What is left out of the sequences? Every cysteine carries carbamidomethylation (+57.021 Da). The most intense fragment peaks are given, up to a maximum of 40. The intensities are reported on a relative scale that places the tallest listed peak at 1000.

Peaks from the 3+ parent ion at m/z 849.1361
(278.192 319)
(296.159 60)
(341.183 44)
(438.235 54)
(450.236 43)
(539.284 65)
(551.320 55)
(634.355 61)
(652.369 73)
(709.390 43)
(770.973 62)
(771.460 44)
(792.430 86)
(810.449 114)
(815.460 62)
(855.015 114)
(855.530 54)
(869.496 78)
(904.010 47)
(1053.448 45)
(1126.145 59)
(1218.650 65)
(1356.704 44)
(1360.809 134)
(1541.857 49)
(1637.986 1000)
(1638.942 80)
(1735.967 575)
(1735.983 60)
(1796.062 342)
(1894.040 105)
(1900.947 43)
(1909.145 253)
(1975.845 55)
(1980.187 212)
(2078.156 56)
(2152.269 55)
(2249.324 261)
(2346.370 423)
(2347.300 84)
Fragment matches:
- 278.192: y2
- 296.159: b3
- 341.183: PTAA internal
- 438.235: PPTAA internal
- 450.236: b5-H2O
- 539.284: b6
- 551.320: PPTAAL internal
- 634.355: b7-H2O
- 652.369: b7
- 770.973: y15-H3PO4^2
- 792.430: b9-H2O
- 810.449: b9
- 815.460: y24^3
- 855.015: y17-H3PO4^2
- 904.010: y17^2
- 1218.650: y11
- 1541.857: y14
- 1637.986: y16-H3PO4
- 1735.967: y16
- 1796.062: y18-H3PO4
- 1894.040: y18
- 1909.145: y19-H3PO4
- 1980.187: y20-H3PO4
- 2078.156: y20
- 2152.269: y22-H3PO4
- 2249.324: y23-H3PO4
- 2346.370: y24-H3PO4
- 2347.300: y23
Candidates, best first:
1. TPPTAALSAPPPLISTLGGR(+6)PVS(ph)PR(+6) (confidence 85%)
2. TPPTAALSAPPPLIS(ph)TLGGR(+6)PVSPR(+6) (confidence 5%)
The site of the modification is ambiguous.
Molecular formula: C98[13C]12H186N31O35P | Calculated mass: 2544.3868 Da | Bonds covered: 11 of 24 | Source protein: Autism susceptibility gene 2 protein (AUTS2, Q8WXX7) | Observed mass: 2544.386 Da | Residues the ladder does not order: T4-A5, P12-I14, S15-S23, P24-R25

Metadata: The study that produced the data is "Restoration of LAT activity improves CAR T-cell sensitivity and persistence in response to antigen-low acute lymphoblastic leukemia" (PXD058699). The sample was prepared from Homo sapiens. Digestion enzyme: trypsin. Source instrument: Q Exactive HF-X. These are deconvoluted peaks, so an ion of higher charge, the precursor included, can appear at its 1+ m/z.